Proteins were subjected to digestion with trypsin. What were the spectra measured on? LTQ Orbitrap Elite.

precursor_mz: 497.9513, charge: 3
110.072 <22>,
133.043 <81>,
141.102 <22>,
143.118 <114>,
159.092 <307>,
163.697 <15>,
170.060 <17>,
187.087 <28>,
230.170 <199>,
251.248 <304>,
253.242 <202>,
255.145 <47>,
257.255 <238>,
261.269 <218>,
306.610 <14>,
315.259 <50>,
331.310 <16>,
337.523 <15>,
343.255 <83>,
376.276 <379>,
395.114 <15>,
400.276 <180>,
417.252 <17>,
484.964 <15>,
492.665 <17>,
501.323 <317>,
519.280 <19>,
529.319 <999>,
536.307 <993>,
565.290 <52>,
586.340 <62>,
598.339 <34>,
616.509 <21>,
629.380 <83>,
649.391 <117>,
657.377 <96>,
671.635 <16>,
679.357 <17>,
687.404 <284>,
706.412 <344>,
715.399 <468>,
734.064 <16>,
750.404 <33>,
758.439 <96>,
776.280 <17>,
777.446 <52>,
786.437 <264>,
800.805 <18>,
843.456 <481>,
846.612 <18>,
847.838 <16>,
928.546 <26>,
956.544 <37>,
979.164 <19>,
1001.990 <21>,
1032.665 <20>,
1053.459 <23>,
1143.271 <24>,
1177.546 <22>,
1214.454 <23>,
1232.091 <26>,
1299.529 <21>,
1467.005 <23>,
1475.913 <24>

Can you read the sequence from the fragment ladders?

The 3+ precursor ion, m/z 497.9513, has neutral mass 1490.832 Da.

Stepping through the y ions from the C-terminus, beginning from water plus a proton (19.018):
y1 376.276: +357.258 = K(+229.16)
y2 536.307: +160.031 = C(+57.02)
y3 649.391: +113.084 = L/I
y4 706.412: +57.021 = G
y5 777.446: +71.034 = A
Between the last y ion and the whole peptide (MH+): 714.39 = a gap, not read here

b ladder as read from the N-terminus, with a proton (1.007) as the base:
b1 343.255: +342.248 = L/I with the terminal +229.16
b2 400.276: +57.021 = G
b3 529.319: +129.043 = E
b4 715.399: +186.080 = W
b5 786.437: +71.038 = A
b6 843.456: +57.019 = G
b7 956.544: +113.088 = L/I
Step from the final b ion to the whole peptide (MH+ - H2O): 517.28 = maybe C(+57.02) + K(+229.16); order not shown

So the match is (tmt)-LGEWAGLC(cam)K(tmt), and its mass works out to 1490.832 Da. The masses do not tell L from I, so that choice is not read from the ladders.

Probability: 0.99
Peak annotations: 529.319 (b3) | 536.307 (y2) | 843.456 (b6) | 715.399 (b4) | 376.276 (y1) | 706.412 (y4) | 501.323 (a3) | 159.092 (W immonium) | 687.404 (a4) | 786.437 (b5) | 230.170 (cleaved tag) | 400.276 (b2) | 649.391 (y3) | 758.439 (a5) | 343.255 (b1) | 133.043 (C(cam) immonium) | 777.446 (y5) | 315.259 (a1) | 956.544 (b7) | 928.546 (a7) | 519.280 (y2-NH3)